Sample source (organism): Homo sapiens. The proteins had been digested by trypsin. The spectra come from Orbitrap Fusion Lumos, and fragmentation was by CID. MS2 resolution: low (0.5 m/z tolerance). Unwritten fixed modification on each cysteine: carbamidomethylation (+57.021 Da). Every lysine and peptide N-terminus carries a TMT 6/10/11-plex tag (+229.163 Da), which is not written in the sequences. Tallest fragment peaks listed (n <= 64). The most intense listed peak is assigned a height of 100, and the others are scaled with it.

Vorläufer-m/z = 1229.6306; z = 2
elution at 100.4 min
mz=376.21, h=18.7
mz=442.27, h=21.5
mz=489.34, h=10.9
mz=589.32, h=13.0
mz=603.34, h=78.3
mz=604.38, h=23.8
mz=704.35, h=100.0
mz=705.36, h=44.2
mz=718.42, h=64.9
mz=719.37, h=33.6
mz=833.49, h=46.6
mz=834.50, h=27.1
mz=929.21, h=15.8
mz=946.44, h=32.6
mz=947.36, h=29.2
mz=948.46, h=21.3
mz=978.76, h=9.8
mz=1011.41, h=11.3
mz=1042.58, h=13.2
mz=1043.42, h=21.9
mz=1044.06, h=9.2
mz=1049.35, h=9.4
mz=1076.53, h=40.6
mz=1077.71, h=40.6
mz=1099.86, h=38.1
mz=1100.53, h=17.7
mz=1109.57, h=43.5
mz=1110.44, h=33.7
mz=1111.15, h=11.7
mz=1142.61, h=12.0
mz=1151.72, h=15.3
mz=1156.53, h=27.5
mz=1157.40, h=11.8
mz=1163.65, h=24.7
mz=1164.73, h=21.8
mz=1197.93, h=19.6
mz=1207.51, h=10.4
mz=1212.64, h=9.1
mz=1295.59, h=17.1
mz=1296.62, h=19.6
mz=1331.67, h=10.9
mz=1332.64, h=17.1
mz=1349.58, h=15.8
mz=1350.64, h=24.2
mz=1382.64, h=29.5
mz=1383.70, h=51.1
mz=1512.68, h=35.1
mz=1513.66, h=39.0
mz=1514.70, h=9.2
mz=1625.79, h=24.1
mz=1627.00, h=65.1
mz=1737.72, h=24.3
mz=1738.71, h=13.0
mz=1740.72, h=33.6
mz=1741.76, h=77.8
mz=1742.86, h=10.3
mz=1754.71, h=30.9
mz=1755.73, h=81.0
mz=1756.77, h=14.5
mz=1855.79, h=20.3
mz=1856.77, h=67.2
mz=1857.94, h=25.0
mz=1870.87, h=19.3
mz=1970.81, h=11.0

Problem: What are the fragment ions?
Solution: y1 376.21, y2 489.34, y3 603.34, y4 718.42, y6 946.44, y7 1109.57, y8 1295.59, y9 1382.64, y12 1754.71, b2 442.27, b3 589.32, b4 704.35, b7 1076.53, b8 1163.65, b9 1349.58, b10 1512.68, b12 1740.72, b13 1855.79, y12-NH3 1737.72, b9-H2O 1331.67, b9-NH3 1332.64, y5 or b5 833.49, y11 or b11 1625.79, y3 13C 604.38, b4 13C 705.36, y4 13C 719.37, y7 13C 1110.44, b8 13C 1164.73, b10 13C 1513.66, y12-NH3 13C 1738.71

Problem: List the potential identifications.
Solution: LVFDENESWYLDDNIK
Est. probability: 99%
Other possibilities: nothing close

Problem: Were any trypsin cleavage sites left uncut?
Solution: Missed cleavages: none.

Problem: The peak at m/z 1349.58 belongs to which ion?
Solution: m/z 1349.58 corresponds to b9, i.e. the first 9 residues (LVFDENESW), charge 1+.

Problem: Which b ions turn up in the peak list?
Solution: b2, b3, b4, b7, b8, b9, b10, b12 and b13.